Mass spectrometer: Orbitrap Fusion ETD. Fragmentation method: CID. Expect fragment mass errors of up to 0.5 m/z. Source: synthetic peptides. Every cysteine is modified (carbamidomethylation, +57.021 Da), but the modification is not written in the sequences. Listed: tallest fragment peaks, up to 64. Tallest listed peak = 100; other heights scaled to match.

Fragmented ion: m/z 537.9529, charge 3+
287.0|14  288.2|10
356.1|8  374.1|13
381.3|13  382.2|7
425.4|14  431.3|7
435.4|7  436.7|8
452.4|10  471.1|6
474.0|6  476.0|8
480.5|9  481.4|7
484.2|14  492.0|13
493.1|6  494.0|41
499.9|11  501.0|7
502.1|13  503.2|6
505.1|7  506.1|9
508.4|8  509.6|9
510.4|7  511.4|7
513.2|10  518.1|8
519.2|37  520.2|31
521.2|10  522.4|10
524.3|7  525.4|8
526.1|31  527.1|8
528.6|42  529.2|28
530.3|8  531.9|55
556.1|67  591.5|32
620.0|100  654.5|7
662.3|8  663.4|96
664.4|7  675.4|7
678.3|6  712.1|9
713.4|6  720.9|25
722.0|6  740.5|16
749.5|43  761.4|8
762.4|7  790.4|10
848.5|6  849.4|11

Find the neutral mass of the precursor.
1610.837 Da [(m/z − 1.00728) × 3].

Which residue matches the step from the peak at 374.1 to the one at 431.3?
Gap 57.2: glycine (G), residue mass 57.0.

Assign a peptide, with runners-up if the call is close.
GGGDSGAGALERGVAPIK (confidence 0.99)

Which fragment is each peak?
mz,ion
492.0,y9^2+
556.1,y11^2+
591.5,y12^2+
620.0,y13^2+
663.4,y14^2+
720.9,y15^2+
749.5,y16^2+
519.2,y17^3+
287.0,b4
374.1,b5
431.3,b6
502.1,b7
356.1,b5-H2O
484.2,b7-H2O
740.5,y7 or y16-H2O^2+
531.9,precursor-H2O^3+
503.2,b7 isotope